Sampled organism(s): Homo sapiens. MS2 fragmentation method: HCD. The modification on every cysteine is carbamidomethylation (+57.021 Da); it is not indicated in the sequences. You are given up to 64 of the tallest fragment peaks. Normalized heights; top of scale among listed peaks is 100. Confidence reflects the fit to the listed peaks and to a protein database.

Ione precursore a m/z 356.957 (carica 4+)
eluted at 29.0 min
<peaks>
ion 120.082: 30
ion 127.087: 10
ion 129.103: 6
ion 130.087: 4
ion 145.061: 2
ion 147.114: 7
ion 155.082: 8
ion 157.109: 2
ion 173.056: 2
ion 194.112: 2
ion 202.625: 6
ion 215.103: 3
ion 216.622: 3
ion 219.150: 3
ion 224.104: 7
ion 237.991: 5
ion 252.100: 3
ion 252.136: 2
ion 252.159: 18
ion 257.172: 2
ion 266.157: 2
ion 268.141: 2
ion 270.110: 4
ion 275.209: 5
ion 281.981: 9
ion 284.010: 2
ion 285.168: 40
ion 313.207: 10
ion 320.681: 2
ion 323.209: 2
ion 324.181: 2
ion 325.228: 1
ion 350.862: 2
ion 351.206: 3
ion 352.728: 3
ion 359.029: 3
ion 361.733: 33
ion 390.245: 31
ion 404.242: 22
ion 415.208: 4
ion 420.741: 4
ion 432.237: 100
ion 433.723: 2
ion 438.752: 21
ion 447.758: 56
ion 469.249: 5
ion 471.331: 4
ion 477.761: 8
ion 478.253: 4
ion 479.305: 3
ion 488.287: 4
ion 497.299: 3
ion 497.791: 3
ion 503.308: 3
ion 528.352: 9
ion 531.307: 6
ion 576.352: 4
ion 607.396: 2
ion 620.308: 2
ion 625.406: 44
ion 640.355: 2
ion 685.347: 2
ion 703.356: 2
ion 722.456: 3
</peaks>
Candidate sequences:
  RQFVDGPPGPVKK | 0.99
Modifications: none | Elemental formula: C65H105N19O17 | Share of listed intensity explained: 82% | Cleavages seen: 10 of 12 | Protein: Rac GTPase-activating protein 1 (RACGAP1, Q9H0H5) | Position in protein: 188-200 | Taxon: Homo sapiens | Neutral mass: 1423.799 Da | Order not shown by the fragments: R1-Q2, P10-V11
Assignments:
ion	m/z
y1	147.11
y2	275.21
y4	471.33
y5	528.35
y6	625.41
y6²⁺	313.21
y7	722.46
y7²⁺	361.73
y8²⁺	390.25
y9²⁺	447.76
b2	285.17
b3	432.24
b3²⁺	216.62
b4	531.31
b4²⁺	266.16
b6	703.36
y1-H2O	129.10
y1-NH3	130.09
y9-H2O²⁺	438.75
y10-H2O²⁺	488.29
b2-NH3	268.14
b3-NH3	415.21
b6-H2O	685.35
a2	257.17
a3	404.24
a4	503.31
internal-GP-CO	127.09
internal-DG-CO	145.06
internal-GP	155.08
internal-DG	173.06
internal-VD	215.10
internal-GPP	252.14
internal-DGP	270.11
internal-PGPV	351.21
internal-PPGPVK	576.35
F immonium	120.08